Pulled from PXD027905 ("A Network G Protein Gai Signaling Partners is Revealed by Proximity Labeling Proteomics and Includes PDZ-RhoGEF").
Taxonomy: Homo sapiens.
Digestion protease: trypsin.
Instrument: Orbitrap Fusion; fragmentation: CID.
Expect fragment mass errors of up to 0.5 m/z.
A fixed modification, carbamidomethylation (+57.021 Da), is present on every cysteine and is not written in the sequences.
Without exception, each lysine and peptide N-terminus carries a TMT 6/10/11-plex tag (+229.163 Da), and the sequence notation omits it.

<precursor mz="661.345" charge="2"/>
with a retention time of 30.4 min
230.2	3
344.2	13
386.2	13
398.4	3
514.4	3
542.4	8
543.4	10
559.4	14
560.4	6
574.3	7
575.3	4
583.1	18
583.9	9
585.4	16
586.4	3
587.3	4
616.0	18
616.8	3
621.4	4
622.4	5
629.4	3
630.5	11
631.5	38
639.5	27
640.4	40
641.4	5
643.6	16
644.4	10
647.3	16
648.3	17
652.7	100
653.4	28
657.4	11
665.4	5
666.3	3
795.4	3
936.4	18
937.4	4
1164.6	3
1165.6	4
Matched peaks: 665.4 y5, 936.4 y8, 386.2 b1, 542.4 b3, 657.4 b4, 574.3 b8^2, 647.3 y5-H2O, 648.3 y5-NH3, 639.5 b4-H2O, 640.4 b4-NH3, 514.4 a3, 629.4 a4, 652.7 p-H2O^2, 641.4 b4-NH3 iso1, 937.4 y8 iso1
Top hit: RGVDQTCTR, very likely
Modified residues: only the fixed ones
Elemental formula: C49[13C]4H93N18[15N]O18S
Monoisotopic mass: 1320.6771 Da
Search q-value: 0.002